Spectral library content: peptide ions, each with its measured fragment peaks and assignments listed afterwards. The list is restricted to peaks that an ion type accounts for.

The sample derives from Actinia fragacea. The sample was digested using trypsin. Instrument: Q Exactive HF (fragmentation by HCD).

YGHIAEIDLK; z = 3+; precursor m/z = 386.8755
peak 102.05 / 22 = E immonium;
peak 110.07 / 26 = H immonium;
peak 129.10 / 49 = y(1)-H2O;
peak 130.09 / 31 = y(1)-NH3;
peak 136.08 / 100 = Y immonium;
peak 147.11 / 54 = y(1);
peak 260.20 / 43 = y(2);
peak 308.17 / 10 = internal GHI;
peak 358.15 / 31 = b(3);
peak 375.22 / 15 = y(3);
peak 471.23 / 6 = b(4);
peak 488.31 / 10 = y(4);
peak 498.28 / 7 = y(9) 2+;
peak 542.27 / 6 = b(5);
peak 671.31 / 14 = b(6);
peak 688.38 / 10 = y(6)
Probability correct: 99%

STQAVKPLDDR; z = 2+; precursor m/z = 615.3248
peak 101.07 / 38 = Q immonium;
peak 161.09 / 11 = a(2);
peak 171.08 / 19 = b(2)-H2O;
peak 175.12 / 54 = y(1);
peak 200.10 / 16 = internal QA;
peak 230.11 / 10 = internal TQ;
peak 290.14 / 100 = y(2);
peak 299.13 / 28 = b(3)-H2O;
peak 317.14 / 25 = b(3);
peak 388.18 / 75 = b(4);
peak 512.77 / 19 = y(9)-NH3 2+;
peak 521.28 / 14 = y(9) 2+;
peak 743.40 / 82 = y(6);
peak 842.47 / 47 = y(7);
peak 913.50 / 42 = y(8);
peak 940.51 / 15 = b(9)
Probability correct: 99%

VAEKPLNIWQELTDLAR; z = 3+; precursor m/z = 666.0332
peak 101.07 / 9 = Q immonium;
peak 143.12 / 12 = a(2);
peak 159.09 / 100 = W immonium;
peak 171.11 / 20 = b(2);
peak 175.12 / 12 = y(1);
peak 246.16 / 7 = y(2);
peak 258.11 / 9 = internal QE;
peak 315.14 / 9 = internal WQ;
peak 325.19 / 15 = internal PLN;
peak 359.24 / 33 = y(3);
peak 438.27 / 10 = internal PLNI;
peak 474.26 / 19 = y(4);
peak 575.31 / 40 = y(5);
peak 688.39 / 42 = y(6);
peak 752.43 / 39 = b(7);
peak 799.42 / 7 = y(7)-H2O;
peak 817.44 / 77 = y(7);
peak 865.51 / 42 = b(8);
peak 927.48 / 9 = y(8)-H2O;
peak 928.47 / 32 = y(8)-NH3;
peak 945.49 / 61 = y(8);
peak 1131.57 / 22 = y(9)
Probability correct: 99%

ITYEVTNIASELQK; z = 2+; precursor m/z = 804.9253
peak 101.07 / 31 = Q immonium;
peak 129.10 / 55 = y(1)-H2O;
peak 130.09 / 17 = y(1)-NH3;
peak 136.08 / 91 = Y immonium;
peak 147.11 / 40 = y(1);
peak 187.14 / 46 = a(2);
peak 197.13 / 71 = b(2)-H2O;
peak 215.14 / 40 = b(2);
peak 258.14 / 27 = y(2)-NH3;
peak 360.19 / 25 = b(3)-H2O;
peak 376.15 / 42 = internal TYE-H2O;
peak 394.16 / 25 = internal TYE;
peak 507.24 / 20 = b(4);
peak 604.33 / 49 = y(5);
peak 675.36 / 74 = y(6);
peak 788.45 / 24 = y(7);
peak 986.52 / 18 = y(9)-NH3;
peak 1003.54 / 100 = y(9);
peak 1102.60 / 41 = y(10);
peak 1231.64 / 20 = y(11);
peak 1394.71 / 17 = y(12)
Probability correct: 99%

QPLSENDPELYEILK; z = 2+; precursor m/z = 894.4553
peak 102.06 / 8 = E immonium;
peak 129.10 / 31 = y(1)-H2O;
peak 130.09 / 6 = y(1)-NH3;
peak 136.08 / 40 = Y immonium;
peak 147.11 / 33 = y(1);
peak 173.13 / 21 = internal LS-CO;
peak 199.07 / 20 = internal SE-H2O;
peak 199.11 / 6 = internal PE-CO;
peak 201.12 / 22 = internal LS;
peak 208.11 / 26 = b(2)-H2O;
peak 209.09 / 11 = b(2)-NH3;
peak 217.08 / 21 = internal SE;
peak 227.10 / 11 = internal PE;
peak 260.20 / 40 = y(2);
peak 293.11 / 13 = internal YE;
peak 322.18 / 17 = b(3)-NH3;
peak 330.16 / 8 = internal LSE;
peak 339.20 / 9 = b(3);
peak 373.28 / 20 = y(3);
peak 406.20 / 10 = internal ELY;
peak 409.21 / 19 = b(4)-NH3;
peak 446.15 / 10 = internal SEND;
peak 502.32 / 33 = y(4);
peak 538.25 / 8 = b(5)-NH3;
peak 632.29 / 15 = internal PELYE;
peak 665.38 / 18 = y(5);
peak 766.33 / 42 = b(7)-H2O;
peak 778.47 / 15 = y(6);
peak 885.45 / 65 = p-H2O 2+;
peak 885.95 / 100 = p-NH3 2+;
peak 992.42 / 19 = b(9)-H2O;
peak 1004.56 / 93 = y(8);
peak 1105.51 / 22 = b(10)-H2O;
peak 1119.59 / 20 = y(9);
peak 1233.63 / 36 = y(10);
peak 1362.66 / 13 = y(11);
peak 1397.61 / 33 = b(12)-H2O;
peak 1449.69 / 19 = y(12)
Probability correct: 99%

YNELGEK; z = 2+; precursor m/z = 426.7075
peak 102.05 / 9 = E immonium;
peak 129.10 / 36 = y(1)-H2O;
peak 130.09 / 17 = y(1)-NH3;
peak 136.08 / 100 = Y immonium;
peak 147.11 / 26 = y(1);
peak 250.12 / 2 = a(2);
peak 258.14 / 27 = y(2)-H2O;
peak 261.09 / 5 = b(2)-NH3;
peak 276.15 / 36 = y(2);
peak 278.11 / 14 = b(2);
peak 333.18 / 4 = y(3);
peak 390.13 / 4 = b(3)-NH3;
peak 407.15 / 8 = b(3);
peak 446.26 / 4 = y(4);
peak 575.30 / 3 = y(5);
peak 672.32 / 3 = y(6)-NH3;
peak 689.34 / 7 = y(6)
Probability correct: 99%